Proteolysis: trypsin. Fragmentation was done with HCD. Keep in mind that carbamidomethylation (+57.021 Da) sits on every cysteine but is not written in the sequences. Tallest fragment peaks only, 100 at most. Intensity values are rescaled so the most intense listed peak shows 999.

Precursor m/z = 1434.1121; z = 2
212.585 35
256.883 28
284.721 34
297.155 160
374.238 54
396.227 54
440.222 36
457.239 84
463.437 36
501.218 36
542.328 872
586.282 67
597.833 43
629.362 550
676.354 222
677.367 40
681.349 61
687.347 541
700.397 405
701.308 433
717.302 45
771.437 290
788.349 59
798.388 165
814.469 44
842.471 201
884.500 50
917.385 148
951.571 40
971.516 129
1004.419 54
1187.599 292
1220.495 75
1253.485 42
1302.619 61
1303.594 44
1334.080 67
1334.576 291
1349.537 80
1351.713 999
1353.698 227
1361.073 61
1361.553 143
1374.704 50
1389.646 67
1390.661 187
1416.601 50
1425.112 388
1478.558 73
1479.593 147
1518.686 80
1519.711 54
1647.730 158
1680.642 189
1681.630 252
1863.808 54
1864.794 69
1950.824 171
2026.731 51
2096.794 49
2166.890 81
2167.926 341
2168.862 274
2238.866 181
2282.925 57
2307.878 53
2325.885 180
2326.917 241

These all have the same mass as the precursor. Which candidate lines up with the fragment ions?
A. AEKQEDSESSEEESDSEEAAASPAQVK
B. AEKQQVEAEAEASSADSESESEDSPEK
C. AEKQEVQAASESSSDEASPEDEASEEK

A, sequence AEKQEDSESSEEESDSEEAAASPAQVK.

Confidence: 99%
Labelled peaks: 374.238 is y3 | 542.328 is y5 | 629.362 is y6 | 700.397 is y7 | 771.437 is y8 | 842.471 is y9 | 971.516 is y10 | 1187.599 is y12 | 1302.619 is y13 | 1389.646 is y14 | 1518.686 is y15 | 1647.730 is y16 | 1863.808 is y18 | 1950.824 is y19 | 2166.890 is y21 | 1334.080 is y25(2+) | 457.239 is b4 | 586.282 is b5 | 701.308 is b6 | 788.349 is b7 | 917.385 is b8 | 1004.419 is b9 | 1220.495 is b11 | 1349.537 is b12 | 1478.558 is b13 | 1680.642 is b15 | 2096.794 is b19 | 2238.866 is b21 | 2325.885 is b22 | 1361.073 is b26(2+) | 440.222 is b4-NH3 | 2307.878 is b22-H2O | 1425.112 is precursor-H2O(2+) | 297.155 is internal PAQ | 396.227 is internal PAQV